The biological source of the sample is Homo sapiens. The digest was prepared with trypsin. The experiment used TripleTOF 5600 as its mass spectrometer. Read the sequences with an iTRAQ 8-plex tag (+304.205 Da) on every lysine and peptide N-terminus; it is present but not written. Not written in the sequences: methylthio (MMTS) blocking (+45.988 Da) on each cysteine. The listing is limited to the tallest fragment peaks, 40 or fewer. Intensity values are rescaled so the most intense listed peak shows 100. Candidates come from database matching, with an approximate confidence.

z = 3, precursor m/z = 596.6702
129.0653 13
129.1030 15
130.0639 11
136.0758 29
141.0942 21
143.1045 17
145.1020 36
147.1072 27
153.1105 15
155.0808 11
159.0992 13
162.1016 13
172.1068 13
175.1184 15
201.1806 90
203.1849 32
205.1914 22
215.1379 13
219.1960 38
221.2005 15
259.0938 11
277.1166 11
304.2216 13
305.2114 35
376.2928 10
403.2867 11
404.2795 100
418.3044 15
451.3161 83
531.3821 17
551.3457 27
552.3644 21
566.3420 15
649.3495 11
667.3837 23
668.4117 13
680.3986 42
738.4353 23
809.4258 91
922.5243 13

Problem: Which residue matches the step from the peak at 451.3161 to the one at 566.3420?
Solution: The gap comes to 115.0259. The residue that fits is aspartate (D), residue mass 115.0269.

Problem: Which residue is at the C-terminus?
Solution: K = lysine.

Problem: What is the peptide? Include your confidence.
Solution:
1. VFEELQATDK 0.99

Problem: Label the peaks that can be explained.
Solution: 259.09: int EE | 277.12: int FE | 305.21: tag ion | 376.29: a1+ | 404.28: b1+ | 451.32: y1+ | 551.35: b2+ | 566.34: y2+ | 667.38: y3+ | 680.40: b3+ | 738.44: y4+ | 809.43: b4+ | 922.52: b5+